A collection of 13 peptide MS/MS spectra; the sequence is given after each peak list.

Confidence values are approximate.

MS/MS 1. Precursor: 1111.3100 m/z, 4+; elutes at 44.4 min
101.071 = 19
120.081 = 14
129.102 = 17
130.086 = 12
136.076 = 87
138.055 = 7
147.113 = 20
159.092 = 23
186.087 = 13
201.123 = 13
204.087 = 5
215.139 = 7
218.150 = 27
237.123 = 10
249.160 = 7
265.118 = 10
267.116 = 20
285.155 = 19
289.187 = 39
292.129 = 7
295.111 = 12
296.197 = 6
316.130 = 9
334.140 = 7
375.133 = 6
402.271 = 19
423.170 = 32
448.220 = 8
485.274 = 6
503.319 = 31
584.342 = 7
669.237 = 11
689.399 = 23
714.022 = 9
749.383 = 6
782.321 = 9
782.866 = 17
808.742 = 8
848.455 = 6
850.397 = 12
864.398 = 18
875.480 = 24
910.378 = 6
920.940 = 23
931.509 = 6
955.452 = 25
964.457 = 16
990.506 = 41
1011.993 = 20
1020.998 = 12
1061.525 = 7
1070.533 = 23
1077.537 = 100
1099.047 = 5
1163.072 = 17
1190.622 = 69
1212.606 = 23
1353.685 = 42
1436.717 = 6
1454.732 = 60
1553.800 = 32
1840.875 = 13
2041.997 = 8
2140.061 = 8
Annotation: 147.11 = y1, 218.15 = y2, 289.19 = y3, 402.27 = y4, 503.32 = y5, 689.40 = y6, 875.48 = y7, 990.51 = y8, 1077.54 = y9, 1190.62 = y10, 1353.69 = y11, 1454.73 = y12, 1553.80 = y13, 295.11 = b2, 423.17 = b3, 669.24 = b5, 782.32 = b6, 910.38 = b7, 782.87 = b12++, 864.40 = b13++, 1840.88 = b14, 920.94 = b14++, 964.46 = b15++, 1021.00 = b16++, 2140.06 = b17, 1070.53 = b17++, 1099.05 = b18++, 1163.07 = b19++, 1212.61 = b20++, 129.10 = y1-H2O, 130.09 = y1-NH3, 201.12 = y2-NH3, 1436.72 = y12-H2O, 955.45 = b15-H2O++, 1011.99 = b16-H2O++, 1061.53 = b17-H2O++, 267.12 = a2, 186.09 = GQ internal, 215.14 = TL internal, 237.12 = TY-CO internal, 265.12 = TY internal, 285.16 = VGQ internal, 292.13 = YQ internal, 375.13 = QMD internal, 448.22 = GQVY internal, 101.07 = imm. Q, 136.08 = imm. Y, 159.09 = imm. W
Likeliest peptide: MYQMDIQQELQRYLSLVGQVYSTLVTYISDWWTLAAK selected as M+1 [90%]
Modified residues: none; Theoretical neutral mass: 4440.2174 Da; Protein: Apolipoprotein B-100 (APOB, P04114); Residues: 2523-2559

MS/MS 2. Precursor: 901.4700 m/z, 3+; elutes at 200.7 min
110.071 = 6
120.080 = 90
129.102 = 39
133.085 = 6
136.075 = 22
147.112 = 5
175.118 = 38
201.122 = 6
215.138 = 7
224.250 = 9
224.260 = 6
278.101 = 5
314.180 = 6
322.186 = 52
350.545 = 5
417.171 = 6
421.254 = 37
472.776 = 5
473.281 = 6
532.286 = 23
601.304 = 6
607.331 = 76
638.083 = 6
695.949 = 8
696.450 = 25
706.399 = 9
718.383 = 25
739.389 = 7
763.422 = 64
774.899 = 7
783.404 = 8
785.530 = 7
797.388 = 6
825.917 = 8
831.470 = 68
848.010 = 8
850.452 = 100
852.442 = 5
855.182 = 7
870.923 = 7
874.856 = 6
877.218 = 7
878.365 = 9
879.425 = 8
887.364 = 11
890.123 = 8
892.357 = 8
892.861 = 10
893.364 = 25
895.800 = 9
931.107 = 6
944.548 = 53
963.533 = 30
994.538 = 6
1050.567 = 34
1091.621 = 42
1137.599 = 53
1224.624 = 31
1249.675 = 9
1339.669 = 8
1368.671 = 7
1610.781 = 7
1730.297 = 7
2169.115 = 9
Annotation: 175.12 = y1, 322.19 = y2, 421.25 = y3, 607.33 = y4, 706.40 = y5, 763.42 = y6, 850.45 = y7, 963.53 = y8, 1050.57 = y9, 1137.60 = y10, 1224.62 = y11, 1610.78 = y15, 879.43 = y16++, 314.18 = b3, 532.29 = b5, 718.38 = b7, 831.47 = b8, 944.55 = b9, 472.78 = b9++, 1091.62 = b10, 1249.68 = b12, 739.39 = b14++, 797.39 = y15-NH3++, 870.92 = y16-NH3++, 601.30 = b6-H2O, 201.12 = SI internal, 417.17 = TNNS internal, 120.08 = imm. F, 473.28 = b9++ isotope
Likeliest peptide: KNAFASVILFGTNNSSSISGVWVFR selected as M+1 [85%]
Modified residues: none; Theoretical neutral mass: 2700.4024 Da; Protein: Elongation factor 1-gamma (EEF1G, P26641); Residues: 354-378

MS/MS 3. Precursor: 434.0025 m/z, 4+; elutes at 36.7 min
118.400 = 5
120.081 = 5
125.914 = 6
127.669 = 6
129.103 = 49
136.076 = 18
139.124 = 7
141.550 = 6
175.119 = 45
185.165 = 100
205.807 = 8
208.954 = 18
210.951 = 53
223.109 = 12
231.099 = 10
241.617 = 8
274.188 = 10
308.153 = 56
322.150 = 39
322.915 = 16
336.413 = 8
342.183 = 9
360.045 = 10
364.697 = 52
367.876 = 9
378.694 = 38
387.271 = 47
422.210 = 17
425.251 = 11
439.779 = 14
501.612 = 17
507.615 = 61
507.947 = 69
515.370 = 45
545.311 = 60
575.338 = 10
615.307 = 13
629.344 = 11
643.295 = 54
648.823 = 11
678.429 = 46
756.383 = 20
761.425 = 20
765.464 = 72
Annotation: 175.12 = y1, 274.19 = y2, 387.27 = y3, 515.37 = y4, 678.43 = y5, 765.46 = y6, 439.78 = y7++, 507.62 = y12+++, 545.31 = y13+++, 185.17 = a2, 136.08 = imm. Y, 507.95 = y12+++ isotope
Likeliest peptide: VIGERYHLSYKIVR [99%]
Modified residues: none; Theoretical neutral mass: 1731.9784 Da; Protein: Tubulin polyglutamylase TTLL5 (TTLL5, Q6EMB2); Residues: 58-71

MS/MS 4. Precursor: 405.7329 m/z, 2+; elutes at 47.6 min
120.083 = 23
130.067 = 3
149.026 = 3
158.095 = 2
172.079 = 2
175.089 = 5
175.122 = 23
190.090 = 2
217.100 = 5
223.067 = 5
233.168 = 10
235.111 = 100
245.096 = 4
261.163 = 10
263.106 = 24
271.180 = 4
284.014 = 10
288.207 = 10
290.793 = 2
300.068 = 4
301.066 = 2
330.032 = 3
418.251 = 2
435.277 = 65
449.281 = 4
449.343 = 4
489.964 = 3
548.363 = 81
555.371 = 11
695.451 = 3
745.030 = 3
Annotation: 175.12 = y1, 288.21 = y2, 435.28 = y3, 548.36 = y4, 263.11 = b2, 158.10 = y1-NH3, 271.18 = y2-NH3, 418.25 = y3-NH3, 245.10 = b2-H2O, 235.11 = a2, 233.17 = FL-CO internal, 261.16 = FL internal, 120.08 = imm. F
Likeliest peptide: N[Deamidated]FLFLR [98%]
Modified residues: deamidation on N1; Theoretical neutral mass: 809.4436 Da; Protein: tRNA methyltransferase 10 homolog C (TRMT10C, Q7L0Y3); Residues: 176-181

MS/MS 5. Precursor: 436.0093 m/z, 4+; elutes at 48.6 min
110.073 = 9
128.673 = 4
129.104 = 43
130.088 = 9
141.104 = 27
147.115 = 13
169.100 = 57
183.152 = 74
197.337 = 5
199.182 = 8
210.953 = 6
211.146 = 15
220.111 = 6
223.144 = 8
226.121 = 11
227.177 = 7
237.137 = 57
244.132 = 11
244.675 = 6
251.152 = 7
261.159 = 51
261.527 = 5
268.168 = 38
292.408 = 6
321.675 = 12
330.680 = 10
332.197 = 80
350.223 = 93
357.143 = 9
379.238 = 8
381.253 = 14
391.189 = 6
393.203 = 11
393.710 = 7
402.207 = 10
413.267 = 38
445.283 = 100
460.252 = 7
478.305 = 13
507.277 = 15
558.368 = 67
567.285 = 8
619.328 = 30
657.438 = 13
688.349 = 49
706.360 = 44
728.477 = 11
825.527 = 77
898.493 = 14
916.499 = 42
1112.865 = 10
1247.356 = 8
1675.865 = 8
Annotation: 147.12 = y1, 261.16 = y2, 332.20 = y3, 445.28 = y4, 223.14 = y4++, 558.37 = y5, 657.44 = y6, 728.48 = y7, 825.53 = y8, 413.27 = y8++, 237.14 = b2, 350.22 = b3, 619.33 = b6, 706.36 = b7, 402.21 = b8++, 916.50 = b9, 507.28 = b10++, 129.10 = y1-H2O, 130.09 = y1-NH3, 244.13 = y2-NH3, 688.35 = b7-H2O, 393.20 = b8-H2O++, 898.49 = b9-H2O, 141.10 = PA-CO internal, 169.10 = PA internal, 183.15 = LP-CO internal, 199.18 = LL-CO internal, 211.15 = LP internal, 227.18 = LL internal, 251.15 = HL internal, 268.17 = PAV internal, 357.14 = PN[Deamidated]GS internal, 379.24 = PIPA internal, 381.25 = IPAV internal, 478.31 = PIPAV internal, 567.29 = PN[Deamidated]GSPI internal, 110.07 = imm. H
Likeliest peptide: VHLPN[Deamidated]GSPIPAVLLANK [99%]
Modified residues: deamidation on N5; Theoretical neutral mass: 1739.9934 Da; Protein: Ras-related protein Rab-32 (RAB32, Q13637); Residues: 128-144

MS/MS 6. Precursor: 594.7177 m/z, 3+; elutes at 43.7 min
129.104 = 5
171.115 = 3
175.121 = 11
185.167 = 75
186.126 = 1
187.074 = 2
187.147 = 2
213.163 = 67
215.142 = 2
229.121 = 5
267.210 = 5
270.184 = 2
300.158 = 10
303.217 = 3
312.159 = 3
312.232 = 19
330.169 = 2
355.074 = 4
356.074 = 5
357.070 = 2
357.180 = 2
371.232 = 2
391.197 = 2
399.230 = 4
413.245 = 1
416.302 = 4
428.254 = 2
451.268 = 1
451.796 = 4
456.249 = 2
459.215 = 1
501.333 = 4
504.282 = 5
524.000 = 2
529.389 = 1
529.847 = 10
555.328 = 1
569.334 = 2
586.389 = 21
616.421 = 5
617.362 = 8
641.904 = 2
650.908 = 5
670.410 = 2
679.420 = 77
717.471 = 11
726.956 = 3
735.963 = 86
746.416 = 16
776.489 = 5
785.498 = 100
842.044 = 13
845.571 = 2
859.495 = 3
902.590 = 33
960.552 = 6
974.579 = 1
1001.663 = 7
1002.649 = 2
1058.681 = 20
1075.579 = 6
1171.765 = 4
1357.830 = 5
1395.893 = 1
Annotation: 175.12 = y1, 303.22 = y2, 416.30 = y3, 529.39 = y4, 616.42 = y5, 717.47 = y6, 845.57 = y7, 902.59 = y8, 451.80 = y8++, 1001.66 = y9, 501.33 = y9++, 1058.68 = y10, 529.85 = y10++, 1171.77 = y11, 586.39 = y11++, 650.91 = y12++, 1357.83 = y13, 679.42 = y13++, 735.96 = y14++, 785.50 = y15++, 524.00 = y15+++, 842.04 = y16++, 213.16 = b2, 312.23 = b3, 641.90 = y12-H2O++, 670.41 = y13-H2O++, 726.96 = y14-H2O++, 776.49 = y15-H2O++, 185.17 = a2, 171.12 = IG internal, 186.13 = GK internal, 187.07 = GE internal, 270.18 = VIG internal, 300.16 = IGE internal, 357.18 = GELG internal, 399.23 = VIGE internal, 413.25 = IGEL internal
Likeliest peptide: VLVIGELGVGKTSIIKR [99%]
Modified residues: none; Theoretical neutral mass: 1781.1139 Da; Protein: Ras-related protein Rab-32 (RAB32, Q13637); Residues: 28-44

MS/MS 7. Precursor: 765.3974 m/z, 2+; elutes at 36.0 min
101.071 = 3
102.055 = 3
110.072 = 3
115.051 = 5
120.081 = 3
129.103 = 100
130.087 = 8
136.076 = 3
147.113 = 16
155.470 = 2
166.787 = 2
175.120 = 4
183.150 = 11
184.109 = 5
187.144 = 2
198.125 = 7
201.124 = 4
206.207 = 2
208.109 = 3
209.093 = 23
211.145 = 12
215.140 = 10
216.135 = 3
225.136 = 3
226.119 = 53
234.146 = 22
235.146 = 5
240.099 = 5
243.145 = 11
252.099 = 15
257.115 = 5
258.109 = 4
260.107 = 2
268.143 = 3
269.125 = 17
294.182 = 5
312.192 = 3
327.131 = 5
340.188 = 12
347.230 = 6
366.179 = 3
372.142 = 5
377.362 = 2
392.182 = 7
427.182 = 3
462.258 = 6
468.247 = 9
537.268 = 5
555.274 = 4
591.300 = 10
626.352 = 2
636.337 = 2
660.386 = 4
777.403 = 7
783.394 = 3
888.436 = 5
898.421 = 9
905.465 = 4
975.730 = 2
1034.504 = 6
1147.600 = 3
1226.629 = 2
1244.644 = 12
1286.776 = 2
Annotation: 147.11 = y1, 234.15 = y2, 347.23 = y3, 462.26 = y4, 591.30 = y5, 777.40 = y7, 905.47 = y8, 1034.50 = y9, 1147.60 = y10, 1244.64 = y11, 129.10 = y1-H2O, 130.09 = y1-NH3, 216.14 = y2-H2O, 888.44 = y8-NH3, 1226.63 = y11-H2O, 268.14 = b2-H2O, 269.13 = b2-NH3, 366.18 = b3-NH3, 340.19 = PLE internal, 468.25 = PLEQ internal, 101.07 = imm. Q, 102.06 = imm. E
Likeliest peptide: [Carbamyl]-NKPLEQSVEDLSK [99%]
Modified residues: carbamylation on the N-terminus; Theoretical neutral mass: 1528.7733 Da; Protein: Formin-like protein 1 (FMNL1, O95466); Residues: 178-190

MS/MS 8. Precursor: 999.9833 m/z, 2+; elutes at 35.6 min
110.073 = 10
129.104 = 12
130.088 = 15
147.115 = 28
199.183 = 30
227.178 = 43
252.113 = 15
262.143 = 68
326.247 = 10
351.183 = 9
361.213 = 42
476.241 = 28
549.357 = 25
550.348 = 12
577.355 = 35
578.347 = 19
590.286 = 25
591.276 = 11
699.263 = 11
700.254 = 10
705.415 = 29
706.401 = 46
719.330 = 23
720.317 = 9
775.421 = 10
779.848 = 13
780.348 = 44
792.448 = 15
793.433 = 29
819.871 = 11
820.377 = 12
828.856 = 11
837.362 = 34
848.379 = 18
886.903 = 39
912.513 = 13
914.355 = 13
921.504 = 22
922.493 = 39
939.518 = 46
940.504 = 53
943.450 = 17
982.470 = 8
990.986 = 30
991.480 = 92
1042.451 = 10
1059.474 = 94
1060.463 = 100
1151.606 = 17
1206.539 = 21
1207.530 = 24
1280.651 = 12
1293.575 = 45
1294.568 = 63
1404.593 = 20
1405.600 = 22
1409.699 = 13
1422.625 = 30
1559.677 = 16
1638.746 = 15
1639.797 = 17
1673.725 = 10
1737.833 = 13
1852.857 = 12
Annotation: 147.12 = y1, 262.14 = y2, 361.21 = y3, 476.24 = y4, 590.29 = y5, 719.33 = y6, 848.38 = y7, 1060.46 = y9, 1207.53 = y10, 1294.57 = y11, 1422.63 = y12, 1559.68 = y13, 780.35 = y13++, 1673.73 = y14, 837.36 = y14++, 886.90 = y15++, 943.45 = y16++, 227.18 = b2, 326.25 = b3, 577.36 = b5, 705.42 = b6, 792.45 = b7, 939.52 = b8, 1151.61 = b10, 1280.65 = b11, 1409.70 = b12, 1638.75 = b14, 1737.83 = b15, 1852.86 = b16, 129.10 = y1-H2O, 130.09 = y1-NH3, 1042.45 = y9-H2O, 1404.59 = y12-H2O, 1405.60 = y12-NH3, 828.86 = y14-NH3++, 775.42 = b7-NH3, 921.50 = b8-H2O, 922.49 = b8-NH3, 199.18 = a2, 549.36 = a5, 990.99 = p-H2O++, 991.48 = p-NH3++, 252.11 = NH internal, 351.18 = VNH internal, 700.25 = PN[Deamidated]EEND internal, 110.07 = imm. H
Likeliest peptide: ILVNHQSFPN[Deamidated]EENDVDK [90%]; alternatively ILVNHQ[Deamidated]SFPNEENDVDK [10%]
Modified residues: deamidation on N10; Theoretical neutral mass: 1997.9330 Da; Protein: Ras-related protein Rab-32 (RAB32, Q13637); Residues: 192-208

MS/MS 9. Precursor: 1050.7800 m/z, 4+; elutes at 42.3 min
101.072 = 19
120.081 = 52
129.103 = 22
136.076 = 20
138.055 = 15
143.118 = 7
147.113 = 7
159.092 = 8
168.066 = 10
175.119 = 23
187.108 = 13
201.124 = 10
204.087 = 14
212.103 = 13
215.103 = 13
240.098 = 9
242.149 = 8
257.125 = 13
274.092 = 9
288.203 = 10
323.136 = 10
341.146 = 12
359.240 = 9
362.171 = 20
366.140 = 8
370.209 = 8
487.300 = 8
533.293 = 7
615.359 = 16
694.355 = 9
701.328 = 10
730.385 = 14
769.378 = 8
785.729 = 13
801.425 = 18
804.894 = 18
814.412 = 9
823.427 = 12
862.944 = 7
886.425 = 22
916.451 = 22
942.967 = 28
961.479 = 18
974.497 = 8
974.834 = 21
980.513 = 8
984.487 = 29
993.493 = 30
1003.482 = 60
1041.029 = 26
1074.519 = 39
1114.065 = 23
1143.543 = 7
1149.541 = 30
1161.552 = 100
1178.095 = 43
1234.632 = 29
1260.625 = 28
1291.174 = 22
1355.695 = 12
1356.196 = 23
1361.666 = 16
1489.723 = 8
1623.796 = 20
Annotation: 175.12 = y1, 288.20 = y2, 359.24 = y3, 487.30 = y4, 615.36 = y5, 730.39 = y6, 801.43 = y7, 916.45 = y8, 1003.48 = y9, 1074.52 = y10, 1161.55 = y11, 1260.63 = y12, 1361.67 = y13, 1489.72 = y14, 769.38 = b11++, 804.89 = b12++, 886.43 = b13++, 942.97 = b14++, 993.49 = b15++, 1114.07 = b17++, 1178.10 = b18++, 785.73 = b18+++, 1234.63 = b19++, 823.43 = b19+++, 1291.17 = b20++, 1355.70 = b21++, 980.51 = b23+++, 1143.54 = y11-H2O, 984.49 = b15-H2O++, 1041.03 = b16-H2O++, 187.11 = VS internal, 201.12 = TV internal, 242.15 = IQ internal, 257.13 = QQ internal, 370.21 = IQQ internal, 101.07 = imm. Q, 120.08 = imm. F, 136.08 = imm. Y, 159.09 = imm. W, 1356.20 = b21++ isotope
Likeliest peptide: YIFHNFMERLWAYLTIQQLLEQTVSASDADQQALR selected as M+1 [85%]
Modified residues: none; Theoretical neutral mass: 4198.0946 Da; Protein: Inter-alpha-trypsin inhibitor heavy chain H4 (ITIH4, Q14624); Residues: 538-572

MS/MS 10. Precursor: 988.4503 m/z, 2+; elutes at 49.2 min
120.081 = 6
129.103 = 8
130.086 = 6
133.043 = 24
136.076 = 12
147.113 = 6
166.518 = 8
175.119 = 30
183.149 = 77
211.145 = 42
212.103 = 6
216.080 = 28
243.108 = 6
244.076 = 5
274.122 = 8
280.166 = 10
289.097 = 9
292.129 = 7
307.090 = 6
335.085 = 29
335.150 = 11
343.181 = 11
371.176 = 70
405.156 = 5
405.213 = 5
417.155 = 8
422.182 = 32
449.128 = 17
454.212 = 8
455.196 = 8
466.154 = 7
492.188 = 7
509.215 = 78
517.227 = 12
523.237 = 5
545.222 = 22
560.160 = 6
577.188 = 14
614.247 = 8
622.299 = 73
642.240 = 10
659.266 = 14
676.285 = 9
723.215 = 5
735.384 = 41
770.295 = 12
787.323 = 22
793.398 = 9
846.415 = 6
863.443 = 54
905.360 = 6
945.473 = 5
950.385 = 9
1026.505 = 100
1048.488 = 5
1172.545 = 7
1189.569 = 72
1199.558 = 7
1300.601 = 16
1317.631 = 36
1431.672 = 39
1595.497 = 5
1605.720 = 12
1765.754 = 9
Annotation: 175.12 = y1, 335.15 = y2, 422.18 = y3, 509.22 = y4, 622.30 = y5, 735.38 = y6, 863.44 = y7, 1026.51 = y8, 1189.57 = y9, 1317.63 = y10, 1431.67 = y11, 545.22 = b4, 659.27 = b5, 787.32 = b6, 950.39 = b7, 405.16 = y3-NH3, 492.19 = y4-NH3, 846.42 = y7-NH3, 1172.55 = y9-NH3, 1300.60 = y10-NH3, 642.24 = b5-NH3, 770.30 = b6-NH3, 517.23 = a4, 243.11 = NQ internal, 274.12 = LC[Carbamidomethyl] internal, 292.13 = QY internal, 405.21 = YQI internal, 455.20 = QYY internal, 133.04 = imm. C(cam), 136.08 = imm. Y
Likeliest peptide: [Carbamyl]-PLC[Carbamidomethyl]MNQYYQILSSC[Carbamidomethyl]R [99%]
Modified residues: carbamylation on the N-terminus, carbamidomethylation on C3 and carbamidomethylation on C14; Theoretical neutral mass: 1974.8750 Da; Protein: Carnitine O-acetyltransferase (CRAT, P43155); Residues: 167-181

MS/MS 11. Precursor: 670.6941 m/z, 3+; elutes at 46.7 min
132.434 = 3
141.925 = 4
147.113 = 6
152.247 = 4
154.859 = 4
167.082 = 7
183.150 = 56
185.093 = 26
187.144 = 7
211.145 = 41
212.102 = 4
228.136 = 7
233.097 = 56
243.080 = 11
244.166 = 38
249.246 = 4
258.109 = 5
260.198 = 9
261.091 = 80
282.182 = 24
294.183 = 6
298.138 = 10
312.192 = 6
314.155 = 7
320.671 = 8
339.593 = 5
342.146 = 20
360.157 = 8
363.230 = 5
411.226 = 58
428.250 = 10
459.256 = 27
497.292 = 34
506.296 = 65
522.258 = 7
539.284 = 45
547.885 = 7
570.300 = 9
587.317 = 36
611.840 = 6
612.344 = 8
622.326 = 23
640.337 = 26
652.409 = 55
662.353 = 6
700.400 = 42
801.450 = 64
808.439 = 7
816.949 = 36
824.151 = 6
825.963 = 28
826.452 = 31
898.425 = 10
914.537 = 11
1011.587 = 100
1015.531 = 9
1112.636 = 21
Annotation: 147.11 = y1, 244.17 = y2, 459.26 = y4, 587.32 = y5, 700.40 = y6, 801.45 = y7, 914.54 = y8, 1011.59 = y9, 506.30 = y9++, 1112.64 = y10, 825.96 = y15++, 261.09 = b2, 360.16 = b3, 570.30 = b5, 898.43 = b8, 497.29 = y9-H2O++, 611.84 = y11-H2O++, 612.34 = y11-NH3++, 816.95 = y15-H2O++, 243.08 = b2-H2O, 342.15 = b3-H2O, 233.10 = a2, 183.15 = PL-CO internal, 211.15 = PL internal, 258.11 = EQ internal, 282.18 = PLA internal, 294.18 = TPL-H2O internal, 312.19 = TPL internal, 411.23 = PLAE internal, 539.28 = PLAEQ internal
Likeliest peptide: EMVPLAEQTPLTLQSQPK [99%]
Modified residues: none; Theoretical neutral mass: 2009.0503 Da; Protein: Zinc finger and SCAN domain-containing protein 9 (ZSCAN9, O15535); Residues: 154-171

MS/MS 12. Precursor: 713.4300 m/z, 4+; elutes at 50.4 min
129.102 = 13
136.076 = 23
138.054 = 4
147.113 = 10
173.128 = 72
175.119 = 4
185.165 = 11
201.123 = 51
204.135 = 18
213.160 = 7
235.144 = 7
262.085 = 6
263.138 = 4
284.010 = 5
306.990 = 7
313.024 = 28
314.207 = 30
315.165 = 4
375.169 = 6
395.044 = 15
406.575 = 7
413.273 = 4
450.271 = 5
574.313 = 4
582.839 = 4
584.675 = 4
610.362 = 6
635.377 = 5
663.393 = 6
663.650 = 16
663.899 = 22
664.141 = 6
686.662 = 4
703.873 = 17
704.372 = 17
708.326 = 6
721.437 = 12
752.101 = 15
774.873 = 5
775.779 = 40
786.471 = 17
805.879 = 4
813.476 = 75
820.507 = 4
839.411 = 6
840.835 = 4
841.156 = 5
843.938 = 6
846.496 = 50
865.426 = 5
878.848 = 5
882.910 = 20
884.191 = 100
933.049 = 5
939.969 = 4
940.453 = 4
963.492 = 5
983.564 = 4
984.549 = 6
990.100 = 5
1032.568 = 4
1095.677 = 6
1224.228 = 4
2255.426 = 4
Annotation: 147.11 = y1, 204.14 = y2, 574.31 = y5, 786.47 = y7, 582.84 = y10++, 752.10 = y19+++, 775.78 = y20+++, 813.48 = y21+++, 846.50 = y22+++, 884.19 = y23+++, 663.39 = y23++++, 201.12 = b2, 314.21 = b3, 413.27 = b4, 129.10 = y1-H2O, 315.17 = y3-H2O, 721.44 = b13-H2O++, 173.13 = a2, 185.17 = VL-CO internal, 213.16 = VL internal, 663.65 = y23++++ isotope, 663.90 = y23++++ 2nd isotope
Likeliest peptide: TVLVIAHRLQTVQRAHQILVLQEGK [90%]
Modified residues: none; Theoretical neutral mass: 2849.6716 Da; Protein: Antigen peptide transporter 2 (TAP2, Q03519); Residues: 655-679

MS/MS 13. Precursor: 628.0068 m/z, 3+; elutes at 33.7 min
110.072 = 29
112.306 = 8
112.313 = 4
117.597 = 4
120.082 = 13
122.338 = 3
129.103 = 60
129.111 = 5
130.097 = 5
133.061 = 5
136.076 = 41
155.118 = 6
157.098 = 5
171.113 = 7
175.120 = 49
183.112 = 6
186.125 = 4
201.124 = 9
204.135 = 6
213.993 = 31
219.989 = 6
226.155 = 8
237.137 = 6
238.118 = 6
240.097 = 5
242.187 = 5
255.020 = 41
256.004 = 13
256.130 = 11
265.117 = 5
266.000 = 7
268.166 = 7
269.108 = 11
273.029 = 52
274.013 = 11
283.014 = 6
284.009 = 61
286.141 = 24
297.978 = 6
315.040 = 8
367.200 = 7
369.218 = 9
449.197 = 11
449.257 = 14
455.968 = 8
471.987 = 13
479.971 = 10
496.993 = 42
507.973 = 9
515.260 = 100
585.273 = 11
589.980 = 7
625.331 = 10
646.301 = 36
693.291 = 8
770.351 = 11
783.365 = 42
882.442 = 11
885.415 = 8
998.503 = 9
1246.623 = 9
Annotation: 175.12 = y1, 515.26 = y4, 646.30 = y5, 783.37 = y6, 226.16 = b2, 157.10 = b3++, 367.20 = b4-NH3, 238.12 = PSA-H2O internal, 256.13 = PSA internal, 369.22 = PSAL internal, 110.07 = imm. H, 120.08 = imm. F
Likeliest peptide: KPSALKFEVVHMPQDR [90%]
Modified residues: none; Theoretical neutral mass: 1880.9931 Da; Protein: UDP-glucuronosyltransferase 2A3 (UGT2A3, Q6UWM9); Residues: 68-83

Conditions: This sample is of Homo sapiens origin. Digested with trypsin. Fragmentation: HCD.